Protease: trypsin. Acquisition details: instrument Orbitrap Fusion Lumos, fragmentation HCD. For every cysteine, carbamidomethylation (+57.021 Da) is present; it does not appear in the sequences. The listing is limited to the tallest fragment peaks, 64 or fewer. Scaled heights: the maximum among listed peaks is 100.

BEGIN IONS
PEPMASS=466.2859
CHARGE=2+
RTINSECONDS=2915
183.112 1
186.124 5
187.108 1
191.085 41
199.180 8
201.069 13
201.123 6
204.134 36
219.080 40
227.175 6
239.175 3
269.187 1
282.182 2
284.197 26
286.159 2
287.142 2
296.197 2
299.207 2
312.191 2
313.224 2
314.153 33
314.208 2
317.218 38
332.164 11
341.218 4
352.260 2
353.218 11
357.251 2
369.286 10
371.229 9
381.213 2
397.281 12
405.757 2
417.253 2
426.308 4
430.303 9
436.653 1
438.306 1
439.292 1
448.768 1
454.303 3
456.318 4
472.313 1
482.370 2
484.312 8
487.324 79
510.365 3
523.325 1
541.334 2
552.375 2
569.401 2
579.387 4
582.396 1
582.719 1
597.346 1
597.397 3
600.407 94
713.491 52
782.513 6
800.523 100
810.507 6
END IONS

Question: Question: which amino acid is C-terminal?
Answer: That is lysine (K).

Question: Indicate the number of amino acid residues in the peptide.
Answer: Its length is 9 residues.

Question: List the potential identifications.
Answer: MSILGLLGK
Probability: 99%

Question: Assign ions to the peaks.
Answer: 800.523 y_8 | 600.407 y_6 | 487.324 y_5 | 713.491 y_7 | 191.085 a_2 | 219.080 b_2 | 317.218 y_3 | 204.134 y_2 | 314.153 b_3-H2O | 284.197 internal-ILG | 201.069 b_2-H2O | 397.281 internal-ILGL | 332.164 b_3 | 430.303 y_4 | 371.229 internal-SILG | 199.180 internal-IL-CO | 201.123 internal-SI | 227.175 internal-IL | 782.513 y_8-H2O | 186.124 y_2-H2O | 341.218 internal-GLLG | 314.208 internal-SIL | 357.251 y_7^2 | 299.207 y_3-H2O | 296.197 internal-SIL-H2O | 187.108 y_2-NH3 | 597.346 b_6-H2O | 183.112 internal-SI-H2O

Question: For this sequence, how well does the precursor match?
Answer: Using the theoretical m/z of 466.2859, one obtains an error of 0.0 ppm.

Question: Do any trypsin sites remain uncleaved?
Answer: It has none.

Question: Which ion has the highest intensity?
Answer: You are looking at y_8 at m/z 800.523, which corresponds to the last 8 residues (SILGLLGK), charge 1+.

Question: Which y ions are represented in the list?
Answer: y2, y3, y4, y5, y6, y7 and y8.